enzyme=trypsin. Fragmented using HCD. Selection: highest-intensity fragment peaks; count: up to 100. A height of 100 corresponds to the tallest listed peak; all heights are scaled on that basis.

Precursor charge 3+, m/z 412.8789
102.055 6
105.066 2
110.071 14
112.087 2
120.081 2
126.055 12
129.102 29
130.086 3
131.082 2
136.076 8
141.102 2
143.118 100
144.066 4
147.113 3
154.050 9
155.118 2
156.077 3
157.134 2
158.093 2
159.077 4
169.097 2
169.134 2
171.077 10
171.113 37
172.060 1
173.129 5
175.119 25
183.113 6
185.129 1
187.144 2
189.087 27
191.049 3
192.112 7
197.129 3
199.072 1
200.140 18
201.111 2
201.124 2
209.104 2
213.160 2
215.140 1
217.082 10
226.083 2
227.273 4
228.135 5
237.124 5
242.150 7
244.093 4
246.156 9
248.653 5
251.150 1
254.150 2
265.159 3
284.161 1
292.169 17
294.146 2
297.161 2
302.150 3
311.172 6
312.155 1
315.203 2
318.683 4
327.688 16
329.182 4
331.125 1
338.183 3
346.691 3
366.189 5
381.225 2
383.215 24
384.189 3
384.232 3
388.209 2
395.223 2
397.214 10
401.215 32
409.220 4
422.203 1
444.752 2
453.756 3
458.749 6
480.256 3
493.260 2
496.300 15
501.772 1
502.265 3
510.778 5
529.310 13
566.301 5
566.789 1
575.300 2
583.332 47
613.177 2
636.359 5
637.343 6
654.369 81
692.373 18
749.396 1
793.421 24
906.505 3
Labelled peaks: y1 +R (175.119), y3 +PE (401.215), y3^2 (201.111), y4 +K (529.310), y4^2 (265.159), y5 +Y (692.373), y5^2 (346.691), y6 +T (793.421), y6^2 (397.214), y7 +L (906.505), y7^2 (453.756), y8^2 +N (510.778), y9^2 +E (575.300), b2 +SE (217.082), b3 +N (331.125), y1-NH3 (158.093), y3-NH3 (384.189), y6-H2O^2 (388.209), y7-H2O^2 (444.752), y8-H2O^2 (501.772), y8-NH3^2 (502.265), y9-NH3^2 (566.789), b2-H2O (199.072), a2 (189.087), internal NLT-H2O (311.172), internal NLT (329.182), Imm-E (102.055), Imm-R-NH3 (112.087), Imm-Y (136.076)
Likeliest peptide: SENLTYKPER
Confidence: 0.99
Modified residues: none
Calculated mass: 1235.6146 Da
Precursor mass error: +0.2 ppm
Explained intensity: 27%
Cleavages seen: 8 of 9
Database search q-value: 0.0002
Measured neutral mass: 1235.615 Da
Cleavage: one end was not made by the enzyme
Residues whose order the peaks leave open: P8-E9